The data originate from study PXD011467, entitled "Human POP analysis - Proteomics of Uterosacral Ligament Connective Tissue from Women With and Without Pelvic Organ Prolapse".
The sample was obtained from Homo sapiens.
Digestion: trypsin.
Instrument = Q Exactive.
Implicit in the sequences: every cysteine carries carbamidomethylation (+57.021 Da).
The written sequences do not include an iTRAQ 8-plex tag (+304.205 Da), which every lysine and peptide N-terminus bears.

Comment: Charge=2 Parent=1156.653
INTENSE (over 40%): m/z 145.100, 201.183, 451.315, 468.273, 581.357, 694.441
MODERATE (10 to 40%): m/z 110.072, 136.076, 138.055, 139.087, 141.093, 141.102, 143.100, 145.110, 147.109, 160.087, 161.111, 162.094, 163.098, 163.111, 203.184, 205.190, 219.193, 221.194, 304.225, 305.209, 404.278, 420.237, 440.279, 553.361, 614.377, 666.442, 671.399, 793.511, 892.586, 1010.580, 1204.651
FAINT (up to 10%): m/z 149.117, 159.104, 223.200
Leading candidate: YLIVVTDGHPLEGYK (0.99)
Modified residues: only the fixed ones
Intensity explained: 50%
Bonds covered: 10 of 14
Protein's organism: Homo sapiens
Order not fixed by the main ion series: T6-D7, G8-H9, P10-E12
Marked peaks:
mz,ion
110.072,immonium H
136.076,immonium Y
305.209,tag ion
440.279,a1+
451.315,y1+
468.273,b1+
553.361,a2+
581.357,b2+
614.377,y2+
666.442,a3+
671.399,y3+
694.441,b3+
793.511,b4+
892.586,b5+
1010.580,y6+
1204.651,y8+